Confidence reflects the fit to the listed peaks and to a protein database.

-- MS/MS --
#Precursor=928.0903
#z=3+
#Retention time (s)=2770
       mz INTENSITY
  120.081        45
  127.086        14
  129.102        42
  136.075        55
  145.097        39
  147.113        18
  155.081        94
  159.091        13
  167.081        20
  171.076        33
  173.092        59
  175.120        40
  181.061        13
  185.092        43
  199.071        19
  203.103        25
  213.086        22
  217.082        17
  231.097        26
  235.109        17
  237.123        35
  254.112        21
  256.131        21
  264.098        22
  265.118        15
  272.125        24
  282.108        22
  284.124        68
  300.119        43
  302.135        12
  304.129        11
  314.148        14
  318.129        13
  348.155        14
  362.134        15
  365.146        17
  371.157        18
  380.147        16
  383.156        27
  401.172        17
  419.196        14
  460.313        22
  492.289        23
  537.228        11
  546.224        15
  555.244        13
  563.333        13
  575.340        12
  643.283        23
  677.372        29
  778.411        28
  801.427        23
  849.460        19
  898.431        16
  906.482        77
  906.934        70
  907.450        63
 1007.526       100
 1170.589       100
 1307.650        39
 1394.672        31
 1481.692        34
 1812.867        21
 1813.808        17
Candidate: ATESTTYTDPSFSSHYTGATNAGFIR, probability 99%
Modified residues: none; Error: -1.0 ppm; Matched intensity: 73%; Neutral mass: 2781.249 Da; Residues whose order the peaks leave open: A1-T2, S4-D9, P10-F12, G23-I25
Interpreted peaks: y11 = 1170.589 | y10 = 1007.526 | b2-H2O = 155.081 | y9 = 906.482 | y17 2+ = 906.934 | b3-H2O = 284.124 | b2 = 173.092 | immonium Y = 136.075 | immonium F = 120.081 | internal-PS = 185.092 | internal-DPS = 300.119 | y1 = 175.120 | a2 = 145.097 | y12 = 1307.650 | internal-TY-CO = 237.123 | y14 = 1481.692 | y13 = 1394.672 | y6 = 677.372 | y7 = 778.411 | internal-TE = 231.097 | internal-TT = 203.103 | y4 = 492.289 | internal-PSFSSH = 643.283 | internal-DPS-H2O = 282.108 | internal-DP = 213.086 | y17 = 1812.867 | internal-PS-H2O = 167.081 | internal-ES-H2O = 199.071 | y8 = 849.460 | b4-H2O = 371.157 | internal-ES = 217.082 | internal-SF = 235.109 | y17-NH3 2+ = 898.431 | internal-YTD = 380.147 | internal-TY = 265.118 | internal-YTD-H2O = 362.134 | y5 = 563.333 | internal-TES = 318.129 | b3 = 302.135

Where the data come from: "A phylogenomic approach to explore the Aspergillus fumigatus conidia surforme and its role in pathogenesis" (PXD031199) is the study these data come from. Trypsin shaving of 1e9 conidia for 5 min at 37 C, filtered, acidified, dried; nanoLC (C18, 90 min gradient) on Q Exactive HF, Top15 DDA, positive mode. The sample: material: conidial surface peptides (trypsin shaving); medium: potato dextrose agar. The digesting enzyme was trypsin. The peptides were measured on Q Exactive HF.